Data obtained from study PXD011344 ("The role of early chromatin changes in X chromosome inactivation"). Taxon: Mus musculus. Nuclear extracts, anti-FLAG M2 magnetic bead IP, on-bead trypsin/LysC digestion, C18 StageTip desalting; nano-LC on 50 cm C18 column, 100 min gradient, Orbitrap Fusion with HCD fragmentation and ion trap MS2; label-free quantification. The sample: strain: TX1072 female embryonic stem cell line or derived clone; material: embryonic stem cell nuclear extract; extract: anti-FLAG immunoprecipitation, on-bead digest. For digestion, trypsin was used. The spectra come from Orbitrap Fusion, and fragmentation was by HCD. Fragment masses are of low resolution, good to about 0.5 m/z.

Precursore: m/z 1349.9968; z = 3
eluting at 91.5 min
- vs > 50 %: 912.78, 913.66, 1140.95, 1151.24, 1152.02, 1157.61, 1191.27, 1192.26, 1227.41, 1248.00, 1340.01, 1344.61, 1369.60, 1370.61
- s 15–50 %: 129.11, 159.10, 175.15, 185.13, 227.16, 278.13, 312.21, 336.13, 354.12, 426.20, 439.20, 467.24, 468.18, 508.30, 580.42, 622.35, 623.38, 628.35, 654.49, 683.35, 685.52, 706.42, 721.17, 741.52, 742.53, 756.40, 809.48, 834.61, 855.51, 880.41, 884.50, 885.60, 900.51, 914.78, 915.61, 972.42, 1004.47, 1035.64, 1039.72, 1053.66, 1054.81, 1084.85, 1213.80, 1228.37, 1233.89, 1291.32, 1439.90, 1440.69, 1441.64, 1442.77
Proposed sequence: ESHLLNDEDLTQ[Deamidated]AKPIYGGWLLLAPDGTDFDNPVHR
Est. probability: 0.65
Alternative assignments: ESHLLNDEDLTQAKPIYGGWLLLAPDGTDFDNPVHR picked at isotope +1, 0.05; anything else, 0.30
Measured neutral mass: 4046.969 Da
Annotation, assuming the first: 159.10 Imm-W, 175.15 y1, 312.21 y2, 336.13 b3-H2O, 354.12 b3, 439.20 a4, 467.24 b4, 468.18 b4 isotope, 508.30 y4, 580.42 b5, 622.35 y5, 623.38 y5 isotope, 685.52 y12++, 809.48 b7, 884.50 y7, 1004.47 b18-H2O++, 1157.61 y10, 1227.41 y22++, 1248.00 b22++, 1291.32 y23++, 1340.01 b24++, 1369.60 y12, 1370.61 y12 isotope, 1440.69 y13, 1441.64 y26++